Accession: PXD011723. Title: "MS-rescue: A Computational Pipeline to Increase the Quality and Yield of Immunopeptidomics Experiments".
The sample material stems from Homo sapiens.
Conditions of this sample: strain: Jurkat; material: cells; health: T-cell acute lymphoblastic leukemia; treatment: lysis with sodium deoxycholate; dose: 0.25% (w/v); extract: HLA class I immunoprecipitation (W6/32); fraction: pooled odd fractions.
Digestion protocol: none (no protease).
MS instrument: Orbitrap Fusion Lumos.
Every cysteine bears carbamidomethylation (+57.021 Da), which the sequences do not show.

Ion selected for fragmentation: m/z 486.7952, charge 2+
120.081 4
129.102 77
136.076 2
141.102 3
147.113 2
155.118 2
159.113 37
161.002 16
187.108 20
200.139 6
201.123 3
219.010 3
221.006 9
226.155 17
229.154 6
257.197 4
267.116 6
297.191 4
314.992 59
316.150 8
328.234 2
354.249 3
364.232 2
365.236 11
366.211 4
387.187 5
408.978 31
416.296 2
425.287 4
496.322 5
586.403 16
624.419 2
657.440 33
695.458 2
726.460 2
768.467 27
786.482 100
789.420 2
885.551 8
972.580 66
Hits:
1. SVEAVARLK, near certain
Theoretical neutral mass: 971.5764 Da
Precursor error: -0.5 ppm
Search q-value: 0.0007
Protein: Phospholysine phosphohistidine inorganic pyrophosphate phosphatase (LHPP, Q9H008)
Protein positions: 36-44
Taxon: Homo sapiens
Precursor neutral mass: 971.576 Da
Residues whose order the peaks leave open: V5-A6, R7-L8
Fragment ions: 129.102 -> y1-H2O, 147.113 -> y1, 159.113 -> a2, 187.108 -> b2, 316.150 -> b3, 387.187 -> b4, 416.296 -> y3, 586.403 -> y5, 657.440 -> y6, 768.467 -> y7-H2O, 786.482 -> y7, 885.551 -> y8, 972.580 -> precursor